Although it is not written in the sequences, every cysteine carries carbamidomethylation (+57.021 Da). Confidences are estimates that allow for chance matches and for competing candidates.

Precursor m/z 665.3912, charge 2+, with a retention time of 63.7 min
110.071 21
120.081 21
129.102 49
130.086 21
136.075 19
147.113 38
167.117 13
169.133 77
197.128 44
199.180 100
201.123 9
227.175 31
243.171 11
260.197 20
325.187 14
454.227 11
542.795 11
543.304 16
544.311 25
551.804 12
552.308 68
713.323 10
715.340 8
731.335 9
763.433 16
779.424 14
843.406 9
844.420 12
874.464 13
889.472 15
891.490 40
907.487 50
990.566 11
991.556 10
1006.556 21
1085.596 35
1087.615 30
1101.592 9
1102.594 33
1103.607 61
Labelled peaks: 147.113 [y1 +K], 260.197 [y2 +L], 763.433 [y6], 891.490 [y7 +Q], 990.566 [y8 +V], 1103.607 [y9 +P[+15.9949]], 552.308 [y9²⁺], 227.175 [b2 +LL], 129.102 [y1-H2O], 130.086 [y1-NH3], 243.171 [y2-NH3], 874.464 [y7-NH3], 1085.596 [y9-H2O], 543.304 [y9-H2O²⁺], 199.180 [a2], 731.335 [internal-P[+15.9949]VQENF], 120.081 [imm. F]
Call: LLP[+15.9949]VQENFLLK (medium, 70%)
Precursor neutral mass: 1328.768 Da

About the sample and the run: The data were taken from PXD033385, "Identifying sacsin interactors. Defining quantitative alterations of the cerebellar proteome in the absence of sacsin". Organisms in this study: Homo sapiens and Mus musculus. Sample conditions: strain: C57BL/6; material: cerebellum; genotype: Sacs knockout; extract: whole tissue lysate (8 M urea); method: Orbitrap Exploris 480. Enzyme: trypsin. How were the ions fragmented? By HCD.